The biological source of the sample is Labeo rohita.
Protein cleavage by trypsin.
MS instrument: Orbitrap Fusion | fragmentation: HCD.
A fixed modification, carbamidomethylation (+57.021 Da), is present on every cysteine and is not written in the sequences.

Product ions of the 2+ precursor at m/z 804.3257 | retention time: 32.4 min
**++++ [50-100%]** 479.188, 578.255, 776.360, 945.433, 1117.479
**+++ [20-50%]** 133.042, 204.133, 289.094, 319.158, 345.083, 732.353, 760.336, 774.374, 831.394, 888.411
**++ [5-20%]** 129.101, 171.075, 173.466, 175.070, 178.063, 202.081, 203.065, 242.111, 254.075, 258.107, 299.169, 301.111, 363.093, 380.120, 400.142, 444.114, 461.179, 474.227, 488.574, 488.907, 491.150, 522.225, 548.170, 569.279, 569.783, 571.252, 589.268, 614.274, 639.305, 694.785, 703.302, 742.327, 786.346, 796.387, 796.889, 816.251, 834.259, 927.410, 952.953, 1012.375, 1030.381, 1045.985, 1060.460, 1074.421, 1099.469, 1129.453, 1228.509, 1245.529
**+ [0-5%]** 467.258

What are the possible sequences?
DSCQGDGGGPVVCN(+0.98)GK (99%)

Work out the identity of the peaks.
y4 479.188
y12 1117.479
y5 578.255
y10 945.433
y3 319.158
b3-H2O 345.083
immonium C(cam) 133.042
y2 204.133
y7 774.374
int. CQ 289.094
y8 831.394
y9 888.411
y11 1060.460
y13-NH3 1228.509
b3 363.093
b2 203.065
y12-H2O 1099.469
b5 548.170
y13-H2O(2+) 614.274
y13 1245.529
y4-H2O 461.179
a2 175.070
b11-H2O 1012.375
b11 1030.381
y1-H2O 129.101
int. QGD 301.111
b12 1129.453
y11-NH3(2+) 522.225
b9 834.259
b9-H2O 816.251
int. PVVCN(+0.98) 571.252
b4 491.150

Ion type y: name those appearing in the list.
y2, y3, y4, y5, y7, y8, y9, y10, y11, y12 and y13.

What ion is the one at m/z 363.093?
The annotation at m/z 363.093 is b3, which stands for the first 3 residues (DSC), charge 1+.

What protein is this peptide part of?
trypsin (ROHU_034775, A0A498L684), residues 192 to 207.

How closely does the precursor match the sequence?
The computed m/z is 804.3249; the error is therefore +1.0 ppm.